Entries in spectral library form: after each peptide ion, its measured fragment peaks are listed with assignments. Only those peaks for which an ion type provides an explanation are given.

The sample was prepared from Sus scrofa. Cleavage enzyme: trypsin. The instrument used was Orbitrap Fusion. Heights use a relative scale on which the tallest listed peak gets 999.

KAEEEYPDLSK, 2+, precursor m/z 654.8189
129.102/999 y1-H2O,1180.537/754 y10,559.309/744 y5,962.413/701 b8,234.145/578 y2,1109.500/554 y9
347.230/530 y3,722.370/440 y6,750.331/419 b6,980.456/343 y8,1075.495/342 b9,147.113/278 y1
851.415/247 y7,200.139/207 b2,1162.530/197 b10,587.267/127 b5,329.183/126 b3,130.086/124 y1-NH3
216.134/120 y2-H2O,1091.491/117 y9-H2O,136.075/109 Y immonium,482.224/102 y8-NH3(2+),213.087/99 PD internal,311.172/87 b3-H2O
541.298/75 y5-H2O,259.093/69 EE internal,732.320/69 b6-H2O,458.226/68 b4,183.113/67 b2-NH3,413.203/66 PDLS internal
241.081/65 EE-H2O internal,833.408/65 y7-H2O,326.172/62 PDL internal,293.114/62 EY internal,462.256/61 y4
Confidence in the match: confident, 99%